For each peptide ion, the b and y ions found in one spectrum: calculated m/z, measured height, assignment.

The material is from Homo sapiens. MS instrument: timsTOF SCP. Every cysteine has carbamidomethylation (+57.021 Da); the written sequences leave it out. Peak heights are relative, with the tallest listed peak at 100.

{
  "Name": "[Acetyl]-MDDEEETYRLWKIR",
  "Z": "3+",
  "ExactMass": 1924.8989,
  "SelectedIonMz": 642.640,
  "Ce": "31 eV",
  "moz": [876.931,819.418,761.904,715.461,697.383,632.862,568.340,416.298],
  "y": [100.0,28.9,70.0,53.3,87.8,75.5,50.0,47.8],
  "ion": ["y13²⁺","y12²⁺","y11²⁺","y5","y10²⁺","y9²⁺","y8²⁺","y3"]
}

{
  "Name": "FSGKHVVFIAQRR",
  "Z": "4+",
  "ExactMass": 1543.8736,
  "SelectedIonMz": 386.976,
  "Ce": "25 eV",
  "moz": [889.537,790.468,755.420,655.894,643.400,627.383,563.336,557.283,530.316,494.806,459.279,445.272,420.224,395.738,378.214],
  "y": [22.0,40.2,45.5,66.7,31.1,20.5,84.1,25.8,37.1,81.8,21.2,100.0,27.3,58.3,39.4],
  "ion": ["y7","y6","b7","y11²⁺","y5","y10²⁺","y9²⁺","b5","y4","y8²⁺","y3","y7²⁺","b4","y6²⁺","b7²⁺"]
}

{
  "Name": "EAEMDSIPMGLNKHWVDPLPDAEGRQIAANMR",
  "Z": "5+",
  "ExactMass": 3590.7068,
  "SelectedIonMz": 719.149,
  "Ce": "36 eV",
  "moz": [1088.539,1082.514,1020.010,1016.542,977.445,926.970,877.436,819.923,803.419,714.854,708.828,675.361,666.328,663.229,608.814,576.197,562.277,508.775,491.239,480.264,420.202,330.130,306.159],
  "y": [46.4,31.4,35.7,34.3,40.7,38.6,44.3,46.4,8.6,100.0,69.3,42.8,62.8,65.0,57.1,13.6,8.6,37.1,47.1,43.6,35.7,17.9,32.2],
  "ion": ["y19²⁺","b19²⁺","y18²⁺","y9","b17²⁺","y17²⁺","y16²⁺","y15²⁺","y7","y13²⁺","b13²⁺","y6","y12²⁺","b6","y11²⁺","b5","y5","y9²⁺","y4","y8²⁺","y3","b3","y2"]
}

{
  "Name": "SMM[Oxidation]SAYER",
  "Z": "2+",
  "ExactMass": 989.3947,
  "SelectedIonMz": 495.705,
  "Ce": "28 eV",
  "moz": [903.370,772.329,625.294,538.262,467.225,366.115,304.162,219.080],
  "y": [15.9,85.6,100.0,39.4,71.6,26.0,23.6,39.9],
  "ion": ["y7","y6","y5","y4","y3","b3","y2","b2"]
}